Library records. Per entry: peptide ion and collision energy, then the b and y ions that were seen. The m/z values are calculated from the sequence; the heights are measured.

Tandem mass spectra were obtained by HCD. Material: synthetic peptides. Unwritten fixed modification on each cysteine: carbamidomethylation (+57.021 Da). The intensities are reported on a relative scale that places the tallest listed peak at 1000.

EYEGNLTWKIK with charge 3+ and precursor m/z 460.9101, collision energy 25
147.113[92] y1
194.650[3] y3(2+)
260.197[65] y2
287.689[16] y4(2+)
293.113[28] b2
338.213[67] y5(2+)
388.292[50] y3
394.755[79] y6(2+)
422.156[3] b3
451.777[64] y7(2+)
480.287[1000] y8(2+)
544.809[703] y9(2+)
574.371[172] y4
593.220[8] b5
626.340[53] y10(2+)
675.419[232] y5
706.304[8] b6
788.503[58] y6
902.546[8] y7
959.567[12] y8

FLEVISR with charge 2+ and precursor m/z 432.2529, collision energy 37
175.119[342] y1
237.655[1] y4(2+)
261.160[186] b2
262.151[178] y2
375.235[246] y3
390.202[31] b3
474.303[514] y4
489.271[1] b4
603.346[1000] y5
716.430[222] y6

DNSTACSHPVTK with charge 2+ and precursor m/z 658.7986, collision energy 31
230.077[789] b2
248.160[382] y2
317.109[239] b3
444.282[1000] y4
544.264[315] y10(2+)
668.373[483] y6
828.403[563] y7
899.440[917] y8
1000.488[441] y9
1087.520[615] y10

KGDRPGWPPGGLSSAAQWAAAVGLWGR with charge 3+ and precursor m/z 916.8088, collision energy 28
175.119[518] y1
232.140[138] y2
418.220[146] y3
588.325[443] y5
687.394[276] y6
696.855[149] b14(2+)
732.373[477] b15(2+)
758.431[495] y7
767.892[342] b16(2+)
797.405[378] b7
829.468[890] y8
831.921[472] b17(2+)
894.458[315] b8
900.505[1000] y9
924.961[290] b18(2+)
960.479[333] b19(2+)
976.510[437] y20(2+)
995.998[219] b20(2+)
1048.532[174] b10
1081.051[130] b22(2+)
1086.584[688] y10
1214.643[298] y11

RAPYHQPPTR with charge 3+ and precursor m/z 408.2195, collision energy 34
175.119[165] y1
228.146[90] b2
235.640[112] y4(2+)
276.167[73] y2
299.669[76] y5(2+)
313.164[233] b5(2+)
373.219[262] y3
377.193[153] b6(2+)
470.272[1000] y4
488.262[732] b4
598.331[269] y5
625.320[434] b5

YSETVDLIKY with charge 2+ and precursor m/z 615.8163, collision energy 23
182.081[310] y1
251.103[605] b2
310.176[909] y2
380.145[118] b3
423.260[132] y3
481.193[159] b4
490.769[77] y8(2+)
534.285[50] y9(2+)
536.344[93] y4
580.261[68] b5
651.371[431] y5
695.288[93] b6
750.440[339] y6
808.372[187] b7
851.487[657] y7
921.456[324] b8
980.530[1000] y8
1049.551[198] b9
1067.562[766] y9

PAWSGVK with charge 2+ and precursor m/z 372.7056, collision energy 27
147.113[254] y1
169.097[311] b2
246.181[41] y2
288.661[4] y5(2+)
303.203[107] y3
324.179[4] y6(2+)
355.176[58] b3
390.235[246] y4
442.208[26] b4
499.230[116] b5
576.314[749] y5
598.298[33] b6
647.351[1000] y6